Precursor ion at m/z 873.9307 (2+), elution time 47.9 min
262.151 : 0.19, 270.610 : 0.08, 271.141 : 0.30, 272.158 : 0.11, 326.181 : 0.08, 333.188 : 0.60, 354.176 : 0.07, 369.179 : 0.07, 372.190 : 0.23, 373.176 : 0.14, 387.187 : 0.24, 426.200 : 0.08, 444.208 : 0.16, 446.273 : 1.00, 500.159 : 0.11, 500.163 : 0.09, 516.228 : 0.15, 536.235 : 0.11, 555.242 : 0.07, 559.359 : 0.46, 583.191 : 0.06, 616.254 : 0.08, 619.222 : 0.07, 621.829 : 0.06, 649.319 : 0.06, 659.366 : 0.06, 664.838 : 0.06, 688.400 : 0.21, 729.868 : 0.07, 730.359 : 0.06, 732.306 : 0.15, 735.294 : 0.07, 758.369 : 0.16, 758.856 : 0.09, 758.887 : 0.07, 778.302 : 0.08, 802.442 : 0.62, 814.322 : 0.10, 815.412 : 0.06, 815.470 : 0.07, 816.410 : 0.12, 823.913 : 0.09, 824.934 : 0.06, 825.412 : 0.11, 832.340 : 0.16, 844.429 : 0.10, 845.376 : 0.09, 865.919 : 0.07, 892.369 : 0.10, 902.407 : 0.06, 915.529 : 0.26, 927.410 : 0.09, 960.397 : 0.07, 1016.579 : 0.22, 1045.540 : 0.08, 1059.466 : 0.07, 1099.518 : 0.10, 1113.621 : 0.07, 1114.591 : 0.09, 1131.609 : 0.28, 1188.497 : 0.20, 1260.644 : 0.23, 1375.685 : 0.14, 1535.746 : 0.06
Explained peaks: 262.15 y2 +SR | 333.19 y3 +A | 446.27 y4 +L | 559.36 y5 +I | 688.40 y6 +E | 802.44 y7 +N | 915.53 y8 +L | 1016.58 y9 +T | 1131.61 y10 +D | 1260.64 y11 +E | 1375.69 y12 +D | 823.91 y15++ +LGT | 271.14 b3 +(carb)-GLG | 372.19 b4 +T | 616.25 b6 +DE | 832.34 b8 +DT | 1059.47 b10 +LN | 1188.50 b11 +E | 1114.59 y10-NH3 | 621.83 y11-H2O++ | 729.87 y13-H2O++ | 730.36 y13-NH3++ | 758.37 y14-H2O++ | 758.86 y14-NH3++ | 815.41 y15-NH3++ | 354.18 b4-H2O | 814.32 b8-H2O | 927.41 b9-H2O | 387.19 int. LGTD | 444.21 int. DTLN
Peptide: (carb)-GLGTDEDTLNEILASR
Probability correct: 90%
Close rivals: none
Mods: carbamylation on the N-terminus
Formula: C71H119N21O30
Theoretical neutral mass: 1745.8432 Da
Precursor mass error: +2.1 ppm
Bond coverage: 13 of 15
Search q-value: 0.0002
Precursor neutral mass: 1745.847 Da
Stretches of unproven order: L2-G3, S15-R16

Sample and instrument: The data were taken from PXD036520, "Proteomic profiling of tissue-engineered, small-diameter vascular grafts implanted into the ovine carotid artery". Organism(s): Ovis aries. Proteins were proteolysed with trypsin. Acquisition was done on timsTOF Pro.